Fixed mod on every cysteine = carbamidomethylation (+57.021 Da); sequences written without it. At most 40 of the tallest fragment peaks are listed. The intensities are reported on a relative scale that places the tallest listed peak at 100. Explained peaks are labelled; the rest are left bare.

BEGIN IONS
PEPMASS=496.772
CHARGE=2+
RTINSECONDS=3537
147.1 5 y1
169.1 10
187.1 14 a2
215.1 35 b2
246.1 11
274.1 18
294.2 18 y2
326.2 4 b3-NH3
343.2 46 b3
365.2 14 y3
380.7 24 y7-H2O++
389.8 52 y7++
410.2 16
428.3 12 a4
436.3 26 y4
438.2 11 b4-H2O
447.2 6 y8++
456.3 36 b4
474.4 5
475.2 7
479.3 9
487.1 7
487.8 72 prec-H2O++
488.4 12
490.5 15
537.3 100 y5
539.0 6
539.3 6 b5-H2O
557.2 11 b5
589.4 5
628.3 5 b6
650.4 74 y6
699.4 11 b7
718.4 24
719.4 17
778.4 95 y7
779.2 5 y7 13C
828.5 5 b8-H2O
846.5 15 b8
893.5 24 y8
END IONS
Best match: VDQITAAFK (99%)
Modifications: none | Chemical formula: C45H73N11O14 | Calculated mass: 991.5338 Da | Explained intensity: 82% | Bonds covered: 8 of 8 | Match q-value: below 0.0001 | Residues whose order the peaks leave open: none

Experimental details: The sample comes from Prymnesium parvum. Sample conditions: strain: 12B1; material: lyophilized cell pellet; extract: tryptic peptides (urea/SDS lysate). Digest: trypsin. The mass spectrometer used was Orbitrap Fusion, with CID as the fragmentation method. The fragment scans are low resolution (about ±0.5 m/z).